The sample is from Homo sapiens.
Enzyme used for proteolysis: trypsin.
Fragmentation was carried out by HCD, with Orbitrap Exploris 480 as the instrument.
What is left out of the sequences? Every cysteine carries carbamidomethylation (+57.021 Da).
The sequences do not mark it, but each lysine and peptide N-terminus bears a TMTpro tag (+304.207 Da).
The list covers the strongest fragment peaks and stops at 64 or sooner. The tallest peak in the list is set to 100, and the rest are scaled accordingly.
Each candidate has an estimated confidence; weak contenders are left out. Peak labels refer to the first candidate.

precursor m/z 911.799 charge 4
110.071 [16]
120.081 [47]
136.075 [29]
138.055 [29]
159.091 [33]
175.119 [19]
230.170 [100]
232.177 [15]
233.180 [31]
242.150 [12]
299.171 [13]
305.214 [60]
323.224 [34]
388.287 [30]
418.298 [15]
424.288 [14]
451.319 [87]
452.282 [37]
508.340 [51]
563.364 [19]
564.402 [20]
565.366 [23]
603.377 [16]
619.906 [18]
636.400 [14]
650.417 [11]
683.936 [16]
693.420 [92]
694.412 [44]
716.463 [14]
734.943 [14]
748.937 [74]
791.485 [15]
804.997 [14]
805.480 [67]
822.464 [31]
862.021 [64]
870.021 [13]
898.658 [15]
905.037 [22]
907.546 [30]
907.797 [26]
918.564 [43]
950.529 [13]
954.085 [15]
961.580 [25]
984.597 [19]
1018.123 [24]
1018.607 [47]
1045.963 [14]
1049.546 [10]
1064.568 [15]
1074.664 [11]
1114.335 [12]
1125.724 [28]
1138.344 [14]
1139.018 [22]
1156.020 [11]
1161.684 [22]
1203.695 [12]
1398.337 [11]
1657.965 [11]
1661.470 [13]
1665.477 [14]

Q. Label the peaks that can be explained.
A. 120.081: Imm-F; 242.150: int. QL; 305.214: cleaved tag; 424.288: a1; 451.319: y1; 452.282: b1; 508.340: y2; 563.364: y5(2+); 565.366: b2; 619.906: y6(2+); 636.400: y3; 683.936: y7(2+); 693.420: y4; 694.412: b3; 748.937: b7(2+); 804.997: y9(2+); 805.480: b8(2+); 822.464: b4; 862.021: b9(2+); 905.037: y11(2+); 907.546: prec-NH3(4+); 907.797: prec-NH3(4+) isotope; 918.564: b10(2+); 950.529: b5; 954.085: b11(2+); 961.580: y12(2+); 984.597: b17(3+); 1018.123: y13(2+); 1018.607: b12(2+); 1064.568: b6; 1074.664: y14(2+); 1125.724: y5; 1203.695: b15(2+)

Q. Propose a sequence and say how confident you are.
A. FLEQQNKILLAELEQLKGQGK [0.99]